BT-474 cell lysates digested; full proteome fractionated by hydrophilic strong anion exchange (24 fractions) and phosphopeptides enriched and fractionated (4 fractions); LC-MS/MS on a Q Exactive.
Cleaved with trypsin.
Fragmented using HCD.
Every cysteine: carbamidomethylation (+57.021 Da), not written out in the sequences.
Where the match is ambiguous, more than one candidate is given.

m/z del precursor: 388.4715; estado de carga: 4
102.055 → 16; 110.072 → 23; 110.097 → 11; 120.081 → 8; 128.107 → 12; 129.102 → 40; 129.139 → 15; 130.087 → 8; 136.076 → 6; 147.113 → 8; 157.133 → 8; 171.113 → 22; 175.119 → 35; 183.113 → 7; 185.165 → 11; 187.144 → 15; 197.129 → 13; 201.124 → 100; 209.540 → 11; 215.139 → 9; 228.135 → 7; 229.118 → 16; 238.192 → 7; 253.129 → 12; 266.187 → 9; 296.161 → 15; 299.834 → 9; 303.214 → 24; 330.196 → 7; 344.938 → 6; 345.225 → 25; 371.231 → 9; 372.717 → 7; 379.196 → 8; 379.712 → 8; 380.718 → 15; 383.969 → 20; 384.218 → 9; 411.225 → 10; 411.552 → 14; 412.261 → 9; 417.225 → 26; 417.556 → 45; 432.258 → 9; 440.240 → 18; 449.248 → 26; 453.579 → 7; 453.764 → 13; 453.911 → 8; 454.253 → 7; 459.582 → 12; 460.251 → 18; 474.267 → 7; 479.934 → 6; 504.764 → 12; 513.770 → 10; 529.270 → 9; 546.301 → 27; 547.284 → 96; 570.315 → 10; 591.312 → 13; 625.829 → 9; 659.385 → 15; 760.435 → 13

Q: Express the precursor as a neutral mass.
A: A neutral mass of 1549.857 Da follows from (m/z − 1.00728) × 4.

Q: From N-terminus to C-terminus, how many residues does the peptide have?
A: Residue count: 12.

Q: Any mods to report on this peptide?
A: Yes. Present: acetylation on the N-terminus.

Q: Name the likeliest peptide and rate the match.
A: (+42.01)-LKQIEHTLNEKR
Confidence: 0.99
Alternative assignments: none close

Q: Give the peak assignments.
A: y1 175.119; y2 303.214; y3 432.258; y4 546.301; y5 659.385; y5 2+ 330.196; y6 760.435; y6 2+ 380.718; y7 2+ 449.248; y7 3+ 299.834; y8 2+ 513.770; y9 2+ 570.315; b3 412.261; b11 3+ 459.582; y4-NH3 529.270; y7-H2O 2+ 440.240; y8-H2O 2+ 504.764; y10-NH3 2+ 625.829; b2-H2O 266.187; a1 128.107; p-H2O 4+ 383.969; p-NH3 4+ 384.218; imm(E) 102.055; imm(H) 110.072

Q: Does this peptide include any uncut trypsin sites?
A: Uncut after K2 and K11; total 2.

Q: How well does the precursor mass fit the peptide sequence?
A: Calculation gives m/z 388.4717, hence an error of -0.5 ppm.

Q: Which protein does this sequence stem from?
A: cAMP-dependent protein kinase catalytic subunit alpha (PRKACA, P17612), residues 83 to 94; it is shared, with other genes numbering 1.

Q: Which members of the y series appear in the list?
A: y1, y2, y3, y4, y5, y6, y7, y8 and y9.